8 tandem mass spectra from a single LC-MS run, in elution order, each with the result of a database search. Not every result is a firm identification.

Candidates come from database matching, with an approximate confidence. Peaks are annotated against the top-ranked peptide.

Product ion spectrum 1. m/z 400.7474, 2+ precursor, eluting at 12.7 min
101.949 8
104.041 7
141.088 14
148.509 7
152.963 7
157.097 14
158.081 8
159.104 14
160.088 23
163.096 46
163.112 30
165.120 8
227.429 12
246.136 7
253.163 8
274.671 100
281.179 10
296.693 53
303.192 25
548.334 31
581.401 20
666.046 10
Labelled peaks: -
Call: unassigned
Precursor neutral mass: 799.480 Da

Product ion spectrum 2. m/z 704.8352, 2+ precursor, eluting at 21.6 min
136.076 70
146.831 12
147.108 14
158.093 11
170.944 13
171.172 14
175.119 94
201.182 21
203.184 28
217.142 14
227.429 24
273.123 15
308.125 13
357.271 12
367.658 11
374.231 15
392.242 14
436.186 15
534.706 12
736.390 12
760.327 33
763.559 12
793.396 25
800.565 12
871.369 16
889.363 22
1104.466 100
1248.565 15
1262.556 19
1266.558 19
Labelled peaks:
175.119,y_1
760.327,y_6
889.363,y_7
392.242,b_1
736.390,b_4
793.396,b_5
158.093,y_1-NH3
273.123,y_2-NH3
436.186,y_3-NH3
871.369,y_7-H2O
308.125,int. SGY
136.076,imm Y
Call: (+304.21)-SQESGYYDR
How sure: good, 95%
Modified residues: an iTRAQ 8-plex tag on the N-terminus
Share of listed intensity explained: 48%
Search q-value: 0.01
Precursor neutral mass: 1407.656 Da

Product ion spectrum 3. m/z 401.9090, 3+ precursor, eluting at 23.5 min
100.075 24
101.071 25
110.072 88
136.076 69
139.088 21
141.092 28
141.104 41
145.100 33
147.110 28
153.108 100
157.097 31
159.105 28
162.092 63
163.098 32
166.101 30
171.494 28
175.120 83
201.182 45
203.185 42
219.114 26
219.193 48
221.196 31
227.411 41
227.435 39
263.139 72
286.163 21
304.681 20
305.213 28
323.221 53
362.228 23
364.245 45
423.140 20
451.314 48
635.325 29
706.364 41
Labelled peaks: -
Call: unidentified
Precursor neutral mass: 1202.705 Da

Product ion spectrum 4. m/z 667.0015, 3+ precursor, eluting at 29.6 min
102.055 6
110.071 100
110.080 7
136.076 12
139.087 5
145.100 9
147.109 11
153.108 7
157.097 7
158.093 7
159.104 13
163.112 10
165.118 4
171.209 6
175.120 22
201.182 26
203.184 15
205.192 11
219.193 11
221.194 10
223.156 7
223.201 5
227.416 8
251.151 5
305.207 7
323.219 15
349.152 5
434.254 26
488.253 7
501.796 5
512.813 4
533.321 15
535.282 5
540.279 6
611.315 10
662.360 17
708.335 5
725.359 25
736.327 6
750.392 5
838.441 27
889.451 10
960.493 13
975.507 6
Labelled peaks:
175.120,y_1
540.279,y_4
611.315,y_5
725.359,y_6
838.441,y_7
975.507,y_8
488.253,y_8 2+
434.254,b_1
533.321,b_2
662.360,b_3
158.093,y_1-NH3
708.335,y_6-NH3
889.451,b_6-CH4SO
960.493,b_7-CH4SO
223.156,int. HL-CO
251.151,int. HL
349.152,int. NAY
102.055,imm E
110.071,imm H
136.076,imm Y
Call: (+304.21)-EVESM(+15.99)GAHLNAYTTR
How sure: good, 95%
Modified residues: an iTRAQ 8-plex tag on the N-terminus and oxidation on M5
Share of listed intensity explained: 61%
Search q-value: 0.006
Precursor neutral mass: 1997.983 Da

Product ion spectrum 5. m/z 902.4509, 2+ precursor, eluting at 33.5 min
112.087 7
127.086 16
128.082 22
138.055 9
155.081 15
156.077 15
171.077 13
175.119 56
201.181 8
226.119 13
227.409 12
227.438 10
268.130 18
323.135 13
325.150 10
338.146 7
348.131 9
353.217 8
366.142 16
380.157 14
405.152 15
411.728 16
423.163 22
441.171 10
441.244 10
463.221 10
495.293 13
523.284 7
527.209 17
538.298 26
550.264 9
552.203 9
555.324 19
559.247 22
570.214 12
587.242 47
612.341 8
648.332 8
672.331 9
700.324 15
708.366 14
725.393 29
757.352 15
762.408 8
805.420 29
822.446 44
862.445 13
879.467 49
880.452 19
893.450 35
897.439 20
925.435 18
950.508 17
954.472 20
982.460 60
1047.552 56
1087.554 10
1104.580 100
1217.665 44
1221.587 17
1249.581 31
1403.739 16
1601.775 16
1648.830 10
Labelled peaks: -
Call: not identified
Precursor neutral mass: 1802.887 Da

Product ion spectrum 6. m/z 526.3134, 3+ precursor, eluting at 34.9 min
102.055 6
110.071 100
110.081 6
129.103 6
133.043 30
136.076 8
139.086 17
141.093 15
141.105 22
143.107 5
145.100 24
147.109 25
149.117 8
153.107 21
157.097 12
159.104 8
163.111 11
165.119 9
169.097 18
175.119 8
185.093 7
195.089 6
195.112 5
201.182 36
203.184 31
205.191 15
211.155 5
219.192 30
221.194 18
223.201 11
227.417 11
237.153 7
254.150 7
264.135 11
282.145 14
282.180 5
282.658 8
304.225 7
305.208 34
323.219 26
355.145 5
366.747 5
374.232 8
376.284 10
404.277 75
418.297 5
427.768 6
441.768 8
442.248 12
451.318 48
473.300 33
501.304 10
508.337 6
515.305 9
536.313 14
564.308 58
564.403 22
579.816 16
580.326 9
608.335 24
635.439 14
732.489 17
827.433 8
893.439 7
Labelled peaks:
451.318,y_1
564.403,y_2
635.439,y_3
732.489,y_4
366.747,y_4 2+
404.277,b_1
564.308,b_2
827.433,b_5-H2O
376.284,a_1
536.313,a_2
264.135,int. PPS-H2O
282.145,int. PPS
282.180,int. PAL
355.145,int. C(+57.02)PP
133.043,imm C(cam)
Call: (+304.21)-VC(+57.02)PPSPALK(+304.21)
How sure: good, 95%
Modified residues: an iTRAQ 8-plex tag on the N-terminus, carbamidomethylation on C2 and an iTRAQ 8-plex tag on K9
Share of listed intensity explained: 31%
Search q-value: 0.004
Precursor neutral mass: 1575.918 Da

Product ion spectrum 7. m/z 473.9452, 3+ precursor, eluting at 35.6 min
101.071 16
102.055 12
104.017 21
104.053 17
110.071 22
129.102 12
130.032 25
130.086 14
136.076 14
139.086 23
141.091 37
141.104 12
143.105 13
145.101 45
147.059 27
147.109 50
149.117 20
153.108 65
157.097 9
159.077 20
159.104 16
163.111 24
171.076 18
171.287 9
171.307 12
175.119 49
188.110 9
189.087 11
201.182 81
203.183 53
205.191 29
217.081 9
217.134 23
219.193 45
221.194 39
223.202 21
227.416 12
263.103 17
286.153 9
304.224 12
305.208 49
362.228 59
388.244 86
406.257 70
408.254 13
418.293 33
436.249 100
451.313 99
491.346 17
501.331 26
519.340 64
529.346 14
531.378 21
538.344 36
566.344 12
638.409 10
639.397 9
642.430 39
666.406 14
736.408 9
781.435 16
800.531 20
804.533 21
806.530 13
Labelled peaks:
451.313,y_1
538.344,y_2
639.397,y_3
406.257,b_1
519.340,b_2
666.406,b_3
781.435,b_4
736.408,y_4-H2O
501.331,b_2-H2O
491.346,a_2
638.409,a_3
305.208,whole tag
Call: (+304.21)-TLFDTSK(+304.21)
How sure: good, 95%
Modified residues: an iTRAQ 8-plex tag on the N-terminus and an iTRAQ 8-plex tag on K7
Share of listed intensity explained: 23%
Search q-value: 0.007
Precursor neutral mass: 1418.814 Da

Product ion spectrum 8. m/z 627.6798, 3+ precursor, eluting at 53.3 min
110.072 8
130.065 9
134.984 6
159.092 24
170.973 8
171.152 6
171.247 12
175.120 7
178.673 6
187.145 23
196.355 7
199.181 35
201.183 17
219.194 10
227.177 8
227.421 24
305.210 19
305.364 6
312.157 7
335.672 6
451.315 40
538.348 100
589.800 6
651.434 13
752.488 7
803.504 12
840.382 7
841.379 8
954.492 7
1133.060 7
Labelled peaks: -
Call: unassigned
Precursor neutral mass: 1880.018 Da

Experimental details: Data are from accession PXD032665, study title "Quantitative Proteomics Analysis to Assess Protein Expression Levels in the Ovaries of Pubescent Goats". Organism of origin: Capra hircus. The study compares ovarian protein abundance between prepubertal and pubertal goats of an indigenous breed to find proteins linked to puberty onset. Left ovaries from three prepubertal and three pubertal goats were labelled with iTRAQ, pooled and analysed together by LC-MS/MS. Conditions of this sample: strain: Anhui white goat; material: ovary; itraq mix: prepubertal and pubertal ovaries. The protease used was trypsin. Spectrometer: Q Exactive HF.